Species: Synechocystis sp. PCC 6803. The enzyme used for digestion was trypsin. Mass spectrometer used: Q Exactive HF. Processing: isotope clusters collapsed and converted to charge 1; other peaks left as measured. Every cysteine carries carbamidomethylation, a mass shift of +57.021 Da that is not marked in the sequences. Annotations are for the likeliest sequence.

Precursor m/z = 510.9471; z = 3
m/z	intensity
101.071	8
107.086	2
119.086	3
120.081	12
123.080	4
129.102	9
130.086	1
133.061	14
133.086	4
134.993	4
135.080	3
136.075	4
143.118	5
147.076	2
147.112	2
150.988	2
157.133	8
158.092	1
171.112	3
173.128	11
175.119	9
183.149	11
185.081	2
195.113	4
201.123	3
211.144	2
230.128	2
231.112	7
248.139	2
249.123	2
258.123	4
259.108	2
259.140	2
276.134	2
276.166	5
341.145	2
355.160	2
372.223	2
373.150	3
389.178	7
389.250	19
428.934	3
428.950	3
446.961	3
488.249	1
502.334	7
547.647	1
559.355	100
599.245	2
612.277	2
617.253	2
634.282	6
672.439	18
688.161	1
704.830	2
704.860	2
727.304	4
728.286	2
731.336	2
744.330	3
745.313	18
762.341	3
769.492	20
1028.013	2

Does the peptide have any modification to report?
None.

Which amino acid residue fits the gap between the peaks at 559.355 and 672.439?
gap=113.084; residue=leucine or isoleucine (L/I); residue mass=113.084

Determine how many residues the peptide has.
Length: 13 residues.

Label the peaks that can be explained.
y1 = 175.12, y2 = 276.17, y3 = 389.25, y4 = 502.33, y5 = 559.36, y6 = 672.44, y7 = 769.49, b2 = 276.13, b5 = 634.28, b6 = 762.34, y1-NH3 = 158.09, y2-NH3 = 259.14, y3-NH3 = 372.22, b2-H2O = 258.12, b2-NH3 = 259.11, b3-H2O = 373.15, b5-NH3 = 617.25, b6-H2O = 744.33, b6-NH3 = 745.31, a1 = 101.07, a2 = 248.14, int. LG-CO = 143.12, int. LG = 171.11, int. PL-CO = 183.15, int. PL = 211.14, int. DQP = 341.15, Imm-F = 120.08

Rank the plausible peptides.
#1 QFDKDQPLGILTR: very strong, 99%

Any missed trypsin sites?
The sequence shows 1: after K4.

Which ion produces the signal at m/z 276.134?
The annotation at m/z 276.134 is b2, which stands for the first 2 residues (QF), charge 1+.

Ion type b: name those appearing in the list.
b2, b5 and b6.

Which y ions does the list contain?
y1, y2, y3, y4, y5, y6 and y7.